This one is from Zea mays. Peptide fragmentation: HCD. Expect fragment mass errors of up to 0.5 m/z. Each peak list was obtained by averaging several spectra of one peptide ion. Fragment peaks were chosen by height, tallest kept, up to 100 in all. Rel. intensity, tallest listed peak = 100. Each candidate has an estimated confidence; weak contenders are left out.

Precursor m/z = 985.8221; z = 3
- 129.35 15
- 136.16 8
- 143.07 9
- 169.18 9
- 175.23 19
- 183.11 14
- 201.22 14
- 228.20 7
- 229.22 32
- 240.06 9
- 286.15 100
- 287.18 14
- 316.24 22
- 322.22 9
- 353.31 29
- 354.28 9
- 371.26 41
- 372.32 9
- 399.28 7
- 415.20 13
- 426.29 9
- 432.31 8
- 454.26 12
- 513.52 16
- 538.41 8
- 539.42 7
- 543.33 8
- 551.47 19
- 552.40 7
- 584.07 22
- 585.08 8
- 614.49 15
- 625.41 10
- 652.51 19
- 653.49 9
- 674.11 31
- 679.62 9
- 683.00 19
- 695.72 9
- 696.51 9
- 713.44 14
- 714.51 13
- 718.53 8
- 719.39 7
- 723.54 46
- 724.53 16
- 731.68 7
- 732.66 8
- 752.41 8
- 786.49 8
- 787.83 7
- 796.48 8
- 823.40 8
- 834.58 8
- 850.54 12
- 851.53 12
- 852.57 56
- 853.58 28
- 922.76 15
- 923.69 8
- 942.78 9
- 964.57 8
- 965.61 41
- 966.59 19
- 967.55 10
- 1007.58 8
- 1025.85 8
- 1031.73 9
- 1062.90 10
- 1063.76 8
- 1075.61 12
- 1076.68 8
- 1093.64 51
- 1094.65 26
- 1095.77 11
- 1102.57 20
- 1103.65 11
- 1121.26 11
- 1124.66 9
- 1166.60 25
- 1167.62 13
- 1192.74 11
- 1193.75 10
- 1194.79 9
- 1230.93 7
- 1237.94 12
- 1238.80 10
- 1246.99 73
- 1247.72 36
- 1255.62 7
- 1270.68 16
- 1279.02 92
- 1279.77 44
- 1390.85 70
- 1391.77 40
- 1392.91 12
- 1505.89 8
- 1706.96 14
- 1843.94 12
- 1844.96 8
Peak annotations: 175.23 is y(1)+ +R; 322.22 is y(2)+ +F; 551.47 is y(4)+ +TQ; 652.51 is y(5)+ +T; 723.54 is y(6)+ +A; 852.57 is y(7)+ +E; 965.61 is y(8)+ +L; 1093.64 is y(9)+ +Q; 1192.74 is y(10)+ +V; 1390.85 is y(12)+ +PT; 1505.89 is y(13)+ +D; 1706.96 is y(15)+ +SN; 1843.94 is y(16)+ +H; 922.76 is y(16)++; 1007.58 is y(18)++ +AV; 1230.93 is y(22)++; 1279.02 is y(23)++ +P; 229.22 is b(2)+ +LD; 286.15 is b(3)+ +G; 399.28 is b(4)+ +L; 625.41 is b(12)++; 432.31 is y(3)-H2O+; 834.58 is y(7)-H2O+; 1075.61 is y(9)-H2O+; 201.22 is a(2)+; 552.40 is y(4)+ isotope; 653.49 is y(5)+ isotope; 724.53 is y(6)+ isotope; 853.58 is y(7)+ isotope; 966.59 is y(8)+ isotope; 1193.75 is y(10)+ isotope; 1391.77 is y(12)+ isotope; 1844.96 is y(16)+ isotope
Candidate: LDGLPAM[Oxidation]VQ[Deamidated]AVHSNDPTVQLEATTQFR
Probability: 95%
Mods: oxidation on M7 and deamidation on Q9; Theoretical neutral mass: 2954.4444 Da; Share of listed intensity explained: 47%; Cleavages seen: 18 of 26; Residues whose order the peaks leave open: L1-D2, A6-Q9, A10-V11, S13-N14, P16-T17, T24-Q25